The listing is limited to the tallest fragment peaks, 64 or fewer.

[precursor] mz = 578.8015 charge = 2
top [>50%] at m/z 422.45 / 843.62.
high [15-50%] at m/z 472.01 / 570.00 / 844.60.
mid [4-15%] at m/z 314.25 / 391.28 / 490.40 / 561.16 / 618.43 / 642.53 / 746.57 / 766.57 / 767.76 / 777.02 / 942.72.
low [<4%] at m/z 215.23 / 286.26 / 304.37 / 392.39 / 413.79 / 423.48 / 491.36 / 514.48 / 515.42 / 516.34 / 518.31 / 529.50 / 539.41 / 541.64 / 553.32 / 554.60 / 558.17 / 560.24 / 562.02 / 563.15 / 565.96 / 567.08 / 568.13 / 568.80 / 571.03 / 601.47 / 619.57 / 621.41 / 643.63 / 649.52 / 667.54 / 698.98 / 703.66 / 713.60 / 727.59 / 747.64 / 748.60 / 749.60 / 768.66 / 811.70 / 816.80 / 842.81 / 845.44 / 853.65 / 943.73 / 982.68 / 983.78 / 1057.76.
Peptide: VDVPQQVSER
Posterior probability: 99%
PTMs: none
Elemental formula: C48H81N15O18
Calculated mass: 1155.5884 Da
Error: +0.0 ppm
Peak labels: 215.23 -> b2, 314.25 -> b3, 391.28 -> y3, 392.39 -> y3 13C, 422.45 -> y7++, 472.01 -> y8++, 490.40 -> y4, 491.36 -> y4 13C, 539.41 -> b5, 570.00 -> precursor-H2O++, 618.43 -> y5, 619.57 -> y5 13C, 667.54 -> b6, 746.57 -> y6, 747.64 -> y6 13C, 766.57 -> b7, 767.76 -> b7 13C, 843.62 -> y7, 844.60 -> y7 13C, 942.72 -> y8, 943.73 -> y8 13C

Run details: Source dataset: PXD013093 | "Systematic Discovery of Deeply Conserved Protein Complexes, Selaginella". Sampled organism(s): Selaginella moellendorffii. The sample: run type: fraction series; material: green tissue; extract: native protein extract, size exclusion chromatography; fraction: SEC fraction 03. Digestion of the proteins employed trypsin. The mass spectrometer was Orbitrap Fusion Lumos. Expect fragment mass errors of up to 0.5 m/z.